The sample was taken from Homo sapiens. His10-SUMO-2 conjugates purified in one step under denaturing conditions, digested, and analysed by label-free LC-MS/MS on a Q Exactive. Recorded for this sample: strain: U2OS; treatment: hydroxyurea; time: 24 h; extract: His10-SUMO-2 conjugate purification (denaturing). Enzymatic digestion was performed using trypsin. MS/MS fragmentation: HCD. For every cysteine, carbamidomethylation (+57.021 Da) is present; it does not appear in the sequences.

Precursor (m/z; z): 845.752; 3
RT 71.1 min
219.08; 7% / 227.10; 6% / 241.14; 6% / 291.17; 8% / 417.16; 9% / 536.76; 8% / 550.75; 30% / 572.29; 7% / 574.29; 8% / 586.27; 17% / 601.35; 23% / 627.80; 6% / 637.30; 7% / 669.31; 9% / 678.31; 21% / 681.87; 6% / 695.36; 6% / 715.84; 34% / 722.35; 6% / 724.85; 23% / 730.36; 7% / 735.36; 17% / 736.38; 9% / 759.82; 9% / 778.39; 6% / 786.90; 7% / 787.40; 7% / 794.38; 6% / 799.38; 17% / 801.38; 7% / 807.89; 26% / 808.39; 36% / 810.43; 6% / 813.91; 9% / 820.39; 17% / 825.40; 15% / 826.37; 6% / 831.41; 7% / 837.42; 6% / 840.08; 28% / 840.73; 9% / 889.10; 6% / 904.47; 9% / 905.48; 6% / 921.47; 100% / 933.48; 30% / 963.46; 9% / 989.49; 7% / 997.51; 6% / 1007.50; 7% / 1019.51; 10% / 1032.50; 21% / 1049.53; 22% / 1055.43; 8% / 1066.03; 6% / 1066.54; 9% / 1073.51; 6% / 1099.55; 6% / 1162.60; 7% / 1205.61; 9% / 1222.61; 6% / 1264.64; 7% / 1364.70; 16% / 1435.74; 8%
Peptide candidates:
- (carb)-DVFHNHGIHATTIQPEFASVGSK (high)
PTMs: carbamylation on the N-terminus
Chemical formula: C112H167N33O35
Cleavages seen: 11 of 22
Protein match: Proton-coupled zinc antiporter SLC30A1 (SLC30A1, Q9Y6M5)
Residues: 405-427
Taxon: Homo sapiens
Measured neutral mass: 2534.234 Da
Order not shown by the fragments: D1-F3, N5-I8, P15-E16, F17-S19, G21-K23
Peak assignments: {"int. PE": 227.10, "y3": 291.17, "b9 2+": 550.75, "b10 2+": 586.27, "b11-H2O 2+": 627.80, "b12-H2O 2+": 678.31, "y7": 695.36, "b13-NH3 2+": 735.36, "y15-NH3 2+": 778.39, "y15 2+": 786.90, "y15 2+ M+1": 787.40, "b14-NH3 2+": 799.38, "b14 2+": 807.89, "b14 2+ M+1": 808.39, "p-NH3 3+": 840.08, "y9": 921.47, "y19 2+": 997.51, "y10-NH3": 1032.50, "y10": 1049.53, "y20 2+": 1066.03, "b19 2+": 1073.51, "y11": 1162.60, "y13": 1364.70, "y14": 1435.74}